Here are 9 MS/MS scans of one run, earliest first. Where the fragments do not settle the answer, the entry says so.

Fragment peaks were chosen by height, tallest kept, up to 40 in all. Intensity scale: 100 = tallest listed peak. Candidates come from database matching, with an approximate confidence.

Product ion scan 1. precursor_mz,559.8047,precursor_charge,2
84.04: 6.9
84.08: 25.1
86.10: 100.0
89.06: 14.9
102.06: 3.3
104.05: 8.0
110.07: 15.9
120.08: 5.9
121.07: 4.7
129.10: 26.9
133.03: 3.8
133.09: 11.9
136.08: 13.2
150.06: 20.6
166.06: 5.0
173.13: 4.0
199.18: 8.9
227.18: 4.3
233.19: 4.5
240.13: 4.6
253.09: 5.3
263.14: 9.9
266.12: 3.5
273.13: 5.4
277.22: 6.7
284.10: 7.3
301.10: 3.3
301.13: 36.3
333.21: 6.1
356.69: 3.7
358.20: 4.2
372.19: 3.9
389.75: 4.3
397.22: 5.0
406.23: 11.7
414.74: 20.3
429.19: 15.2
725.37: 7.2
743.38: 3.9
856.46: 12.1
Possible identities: {"YHQKSVLIM": "98%"}
Mods: none | Formula: C51H83N13O13S | Precursor error: -0.5 ppm | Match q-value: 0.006 | Source protein: Glutamine--fructose-6-phosphate aminotransferase [isomerizing] 1 (GFPT1, Q06210) | Location: 553-561
Annotated peaks: 84.04 = imm(Q-NH3), 84.08 = imm(K-NH3), 86.10 = imm(L/I), 104.05 = imm(M), 110.07 = imm(H), 136.08 = imm(Y), 150.06 = y1+, 199.18 = int LI-CO, 227.18 = int LI, 263.14 = y2+, 266.12 = int HQ, 273.13 = a2+, 301.13 = b2+, 372.19 = b6++, 429.19 = b3+, 725.37 = b6-H2O+, 743.38 = b6+, 856.46 = b7+

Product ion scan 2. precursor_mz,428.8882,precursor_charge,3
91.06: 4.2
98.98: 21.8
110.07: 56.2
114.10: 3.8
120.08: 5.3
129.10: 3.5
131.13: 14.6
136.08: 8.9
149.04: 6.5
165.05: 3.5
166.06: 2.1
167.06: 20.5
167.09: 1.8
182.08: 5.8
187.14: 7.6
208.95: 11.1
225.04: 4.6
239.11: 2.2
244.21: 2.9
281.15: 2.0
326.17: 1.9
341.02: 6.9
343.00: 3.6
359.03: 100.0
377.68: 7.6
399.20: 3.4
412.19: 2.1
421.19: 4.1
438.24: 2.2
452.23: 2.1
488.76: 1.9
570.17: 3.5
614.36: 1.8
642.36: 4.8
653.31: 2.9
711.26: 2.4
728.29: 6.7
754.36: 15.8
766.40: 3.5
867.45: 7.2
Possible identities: {"THRPFDIHVY": "99%"}
Mods: none | Formula: C60H85N17O15 | Precursor error: +1.3 ppm | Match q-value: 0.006 | Source protein: Low-density lipoprotein receptor-related protein 2 (LRP2, P98164) | Location: 3448-3457
Annotated peaks: 110.07 = imm(H), 120.08 = imm(F), 136.08 = imm(Y), 182.08 = y1+, 239.11 = b2+, 281.15 = y2+, 377.68 = b6++, 754.36 = b6+, 867.45 = b7+

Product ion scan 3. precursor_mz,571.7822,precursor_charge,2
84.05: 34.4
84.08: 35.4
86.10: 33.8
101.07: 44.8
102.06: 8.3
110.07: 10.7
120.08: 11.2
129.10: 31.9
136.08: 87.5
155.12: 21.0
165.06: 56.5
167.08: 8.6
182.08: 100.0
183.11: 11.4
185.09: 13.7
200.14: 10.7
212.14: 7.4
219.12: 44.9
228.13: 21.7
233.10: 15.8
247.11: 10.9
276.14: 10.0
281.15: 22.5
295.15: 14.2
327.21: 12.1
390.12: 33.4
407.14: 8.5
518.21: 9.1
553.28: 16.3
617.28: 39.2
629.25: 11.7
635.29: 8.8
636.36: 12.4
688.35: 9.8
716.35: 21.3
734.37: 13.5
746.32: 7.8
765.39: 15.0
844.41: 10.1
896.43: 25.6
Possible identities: {"EMM(ox)KVVQVY": "90%", "EM(ox)MKVVQVY": "10%"}
The peaks do not settle the modification site.
Mods: oxidation on M3 | Formula: C50H83N11O15S2 | Precursor error: -1.1 ppm | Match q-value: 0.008 | Source protein: E3 ubiquitin-protein ligase TRIM33 (TRIM33, Q9UPN9) | Location: 1040-1048
Annotated peaks (top candidate): 84.05 = imm(E-H2O), 84.08 = imm(K-NH3), 101.07 = imm(Q), 102.06 = a1+, 136.08 = imm(Y), 182.08 = y1+, 200.14 = int VQ-CO, 228.13 = int VQ, 233.10 = a2+, 276.14 = int M(ox)K, 281.15 = y2+, 390.12 = b3-H2O+, 518.21 = b4-H2O+, 617.28 = b5-H2O+, 635.29 = b5+, 716.35 = b6-H2O+, 734.37 = b6+, 844.41 = b7-H2O+

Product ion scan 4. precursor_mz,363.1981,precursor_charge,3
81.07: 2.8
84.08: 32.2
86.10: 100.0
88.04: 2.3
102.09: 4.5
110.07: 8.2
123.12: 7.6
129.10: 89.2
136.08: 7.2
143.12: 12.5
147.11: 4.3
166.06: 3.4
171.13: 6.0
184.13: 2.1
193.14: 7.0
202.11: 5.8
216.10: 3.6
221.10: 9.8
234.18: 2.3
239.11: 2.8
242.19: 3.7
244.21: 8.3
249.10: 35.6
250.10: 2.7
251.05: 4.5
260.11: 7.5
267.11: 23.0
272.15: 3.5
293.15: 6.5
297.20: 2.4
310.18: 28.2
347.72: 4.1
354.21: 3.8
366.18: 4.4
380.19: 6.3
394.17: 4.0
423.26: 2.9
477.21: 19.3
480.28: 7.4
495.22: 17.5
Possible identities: {"EHIDLGIKY": "99%"}
Mods: none | Formula: C50H78N12O15 | Precursor error: +1.4 ppm | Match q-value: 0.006 | Source protein: Large ribosomal subunit protein uL5 (RPL11, P62913) | Location: 111-119
Annotated peaks: 84.08 = imm(K-NH3), 86.10 = imm(L/I), 88.04 = imm(D), 110.07 = imm(H), 136.08 = imm(Y), 242.19 = int IK, 249.10 = b2-H2O+, 267.11 = b2+, 293.15 = y2-NH3+, 310.18 = y2+, 366.18 = int HID, 380.19 = b3+, 423.26 = y3+, 477.21 = b4-H2O+, 480.28 = y4+, 495.22 = b4+

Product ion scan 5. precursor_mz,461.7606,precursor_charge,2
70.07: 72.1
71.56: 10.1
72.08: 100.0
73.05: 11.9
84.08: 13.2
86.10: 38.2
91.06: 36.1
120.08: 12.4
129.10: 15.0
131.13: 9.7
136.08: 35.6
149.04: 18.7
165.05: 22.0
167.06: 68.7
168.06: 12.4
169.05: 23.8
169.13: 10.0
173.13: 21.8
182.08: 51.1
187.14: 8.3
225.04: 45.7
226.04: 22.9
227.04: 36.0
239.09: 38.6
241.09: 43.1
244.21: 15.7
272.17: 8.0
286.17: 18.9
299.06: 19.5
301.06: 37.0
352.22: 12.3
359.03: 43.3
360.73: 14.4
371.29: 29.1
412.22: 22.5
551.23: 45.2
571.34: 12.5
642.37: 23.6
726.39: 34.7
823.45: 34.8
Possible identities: {"VPFRVAAY": "90%"}
Mods: none | Formula: C45H67N11O10 | Precursor error: -0.6 ppm | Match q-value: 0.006 | Source protein: Bifunctional 3'-phosphoadenosine 5'-phosphosulfate synthase 1 (PAPSS1, O43252) | Location: 558-565
Annotated peaks: 70.07 = imm(P), 72.08 = imm(V), 120.08 = imm(F), 136.08 = imm(Y), 169.13 = a2+, 182.08 = y1+, 412.22 = y7++, 571.34 = int PFRVA, 642.37 = int PFRVAA, 726.39 = y6+, 823.45 = y7+

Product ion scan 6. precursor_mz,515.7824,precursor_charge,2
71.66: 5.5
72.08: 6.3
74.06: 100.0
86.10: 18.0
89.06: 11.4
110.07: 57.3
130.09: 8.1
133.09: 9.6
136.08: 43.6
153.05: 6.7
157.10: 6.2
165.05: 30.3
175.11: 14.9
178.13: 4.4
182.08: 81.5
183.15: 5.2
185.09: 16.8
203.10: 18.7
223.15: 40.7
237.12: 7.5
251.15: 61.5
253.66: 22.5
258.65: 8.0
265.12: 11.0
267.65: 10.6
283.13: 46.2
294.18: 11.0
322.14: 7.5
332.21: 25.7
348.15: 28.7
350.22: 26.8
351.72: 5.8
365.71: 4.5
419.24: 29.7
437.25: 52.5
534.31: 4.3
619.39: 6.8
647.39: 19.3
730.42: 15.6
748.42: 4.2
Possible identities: {"HLVSPLTTY": "99%"}
Mods: none | Formula: C48H75N11O14 | Precursor error: +0.7 ppm | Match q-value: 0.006 | Source protein: Lipid scramblase CLPTM1L (CLPTM1L, Q96KA5) | Location: 125-133
Annotated peaks: 72.08 = imm(V), 74.06 = imm(T), 86.10 = imm(L/I), 110.07 = imm(H), 136.08 = imm(Y), 157.10 = int SP-CO, 175.11 = int TT-CO, 182.08 = y1+, 185.09 = int SP, 203.10 = int TT, 223.15 = a2+, 251.15 = b2+, 258.65 = b5-H2O++, 265.12 = y2-H2O+, 267.65 = b5++, 283.13 = y2+, 332.21 = b3-H2O+, 350.22 = b3+, 365.71 = b7-H2O++, 419.24 = b4-H2O+, 437.25 = b4+, 534.31 = b5+, 619.39 = a6+, 647.39 = b6+, 730.42 = b7-H2O+

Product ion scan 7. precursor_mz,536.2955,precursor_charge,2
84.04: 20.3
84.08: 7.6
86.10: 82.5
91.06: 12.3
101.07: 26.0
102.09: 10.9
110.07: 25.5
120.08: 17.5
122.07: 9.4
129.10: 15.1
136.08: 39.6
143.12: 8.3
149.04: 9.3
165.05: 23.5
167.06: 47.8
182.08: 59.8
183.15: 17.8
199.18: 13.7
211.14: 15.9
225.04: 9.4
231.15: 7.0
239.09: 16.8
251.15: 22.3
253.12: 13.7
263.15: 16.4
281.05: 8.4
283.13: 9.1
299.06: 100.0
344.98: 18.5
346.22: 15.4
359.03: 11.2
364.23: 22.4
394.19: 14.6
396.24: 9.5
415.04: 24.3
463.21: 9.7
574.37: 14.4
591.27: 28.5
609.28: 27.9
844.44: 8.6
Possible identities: {"HLLPIQSTY": "99%"}
Mods: none | Formula: C50H78N12O14 | Precursor error: +0.4 ppm | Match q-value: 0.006 | Source protein: NK-tumor recognition protein (NKTR, P30414) | Location: 642-650
Annotated peaks: 84.04 = imm(Q-NH3), 86.10 = imm(L/I), 101.07 = imm(Q), 110.07 = imm(H), 136.08 = imm(Y), 182.08 = y1+, 231.15 = b4++, 251.15 = b2+, 283.13 = y2+, 346.22 = b3-H2O+, 364.23 = b3+, 574.37 = b5+

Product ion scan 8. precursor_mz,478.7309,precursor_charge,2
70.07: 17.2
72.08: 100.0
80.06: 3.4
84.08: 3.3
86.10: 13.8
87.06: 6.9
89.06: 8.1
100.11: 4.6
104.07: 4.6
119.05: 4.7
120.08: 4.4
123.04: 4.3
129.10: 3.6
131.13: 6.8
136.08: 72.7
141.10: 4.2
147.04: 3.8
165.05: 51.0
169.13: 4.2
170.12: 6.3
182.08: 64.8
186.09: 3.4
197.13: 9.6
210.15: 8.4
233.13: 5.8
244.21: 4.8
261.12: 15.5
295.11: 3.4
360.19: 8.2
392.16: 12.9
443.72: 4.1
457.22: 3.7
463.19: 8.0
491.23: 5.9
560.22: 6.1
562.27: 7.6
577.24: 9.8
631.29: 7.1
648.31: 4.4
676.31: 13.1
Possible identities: {"VPYMANVY": "90%"}
Mods: none | Formula: C45H65N9O12S | Precursor error: -0.1 ppm | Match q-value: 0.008 | Source protein: Procollagen-lysine,2-oxoglutarate 5-dioxygenase 2 (PLOD2, O00469) | Location: 458-465
Annotated peaks: 70.07 = imm(P), 72.08 = imm(V), 87.06 = imm(N), 136.08 = imm(Y), 169.13 = a2+, 182.08 = y1+, 186.09 = int AN, 197.13 = b2+, 233.13 = int PY-CO, 261.12 = int PY, 295.11 = int YM, 360.19 = b3+, 392.16 = int PYM, 491.23 = b4+, 562.27 = b5+, 577.24 = int PYMAN, 648.31 = a6+, 676.31 = b6+

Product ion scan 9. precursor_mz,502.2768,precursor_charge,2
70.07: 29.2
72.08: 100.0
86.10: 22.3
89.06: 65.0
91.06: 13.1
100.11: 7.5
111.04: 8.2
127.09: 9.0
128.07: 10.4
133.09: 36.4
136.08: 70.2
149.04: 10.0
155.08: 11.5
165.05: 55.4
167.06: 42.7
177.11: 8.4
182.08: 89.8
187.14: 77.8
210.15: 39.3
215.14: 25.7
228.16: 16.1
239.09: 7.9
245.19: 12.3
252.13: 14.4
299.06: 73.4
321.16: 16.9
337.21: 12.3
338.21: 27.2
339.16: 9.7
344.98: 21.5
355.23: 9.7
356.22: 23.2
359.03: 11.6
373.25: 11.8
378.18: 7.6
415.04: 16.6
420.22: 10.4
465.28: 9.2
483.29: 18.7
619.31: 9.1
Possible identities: {"TILGPPGSVY": "60%", "something else": "40%"}
Annotated peaks: 70.07 = imm(P), 72.08 = imm(V), 86.10 = imm(L/I), 136.08 = imm(Y), 182.08 = y1+, 187.14 = a2+, 215.14 = b2+, 252.13 = int GPP, 339.16 = int PPGS, 619.31 = y6+

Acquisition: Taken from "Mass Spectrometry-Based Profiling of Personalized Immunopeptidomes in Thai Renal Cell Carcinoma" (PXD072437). The biological source of the sample is Homo sapiens. Sample conditions: material: kidney tumour tissue; clinical group: renal cell carcinoma; extract: HLA class I immunopeptides (W6/32 immunoprecipitation); fraction: 3. Take into account that no protease digestion was applied to these peptides. Acquisition was done on Q Exactive HF.